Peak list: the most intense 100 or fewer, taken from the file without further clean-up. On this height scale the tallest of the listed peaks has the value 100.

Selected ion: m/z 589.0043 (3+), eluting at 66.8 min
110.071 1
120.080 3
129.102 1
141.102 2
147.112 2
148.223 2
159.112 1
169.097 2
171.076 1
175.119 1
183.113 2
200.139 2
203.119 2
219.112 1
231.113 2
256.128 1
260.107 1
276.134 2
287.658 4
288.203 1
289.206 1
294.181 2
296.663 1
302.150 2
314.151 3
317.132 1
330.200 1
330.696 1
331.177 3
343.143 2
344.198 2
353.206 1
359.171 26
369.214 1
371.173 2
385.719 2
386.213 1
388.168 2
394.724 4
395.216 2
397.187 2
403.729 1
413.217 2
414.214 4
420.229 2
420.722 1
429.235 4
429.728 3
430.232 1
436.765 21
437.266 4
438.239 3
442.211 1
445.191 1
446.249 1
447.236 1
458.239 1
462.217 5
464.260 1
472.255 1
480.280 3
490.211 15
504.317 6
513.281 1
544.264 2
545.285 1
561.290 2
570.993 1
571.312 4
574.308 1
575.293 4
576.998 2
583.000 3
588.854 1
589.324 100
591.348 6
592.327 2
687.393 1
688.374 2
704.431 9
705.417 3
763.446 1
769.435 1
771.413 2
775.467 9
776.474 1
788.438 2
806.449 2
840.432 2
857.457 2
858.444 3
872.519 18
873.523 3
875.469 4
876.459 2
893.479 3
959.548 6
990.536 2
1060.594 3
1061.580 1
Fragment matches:
110.07 immonium H
120.08 immonium F
129.10 y1-H2O
141.10 internal PA-CO
147.11 y1
169.10 internal PA
200.14 a2
256.13 internal SPA
287.66 b5-H2O++
294.18 y2
296.66 b5++
344.20 b6-H2O++
353.21 b6++
369.21 internal SPAL
394.72 b7-H2O++
395.22 b7-NH3++
403.73 b7++
430.23 internal QLTS
436.77 y8++
437.27 y8++ M+1
438.24 b8-H2O++
446.25 b4-H2O
447.24 b4-NH3
464.26 b4
480.28 y9++
504.32 y4
574.31 b5-H2O
575.29 b5-NH3
583.00 parent-H2O+++
591.35 y5
592.33 b5
687.39 b6-H2O
688.37 b6-NH3
704.43 y6
769.44 y14++
775.47 y7
776.47 y7 M+1
788.44 b7-H2O
806.45 b7
872.52 y8
873.52 y8 M+1
875.47 b8-H2O
876.46 b8-NH3
893.48 b8
959.55 y9
990.54 b9
1060.59 y10
1061.58 b10
Best hit: QVVHQLTSPALSPLFK
Probability correct: 0.99
Other contenders: none in contention
Modifications: none | Molecular formula: C82H133N21O22 | Share of listed intensity explained: 41% | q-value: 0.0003 | Neutral mass: 1763.991 Da

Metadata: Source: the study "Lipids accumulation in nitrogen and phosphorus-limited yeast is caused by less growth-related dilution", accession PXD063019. Organisms in this study: Yarrowia lipolytica and Rhodotorula toruloides. Conditions of this sample: strain: IFO0880; material: cells; method: label-free data-dependent acquisition, Orbitrap Fusion Lumos. The proteins were cleaved with trypsin. The experiment used HCD for fragmentation.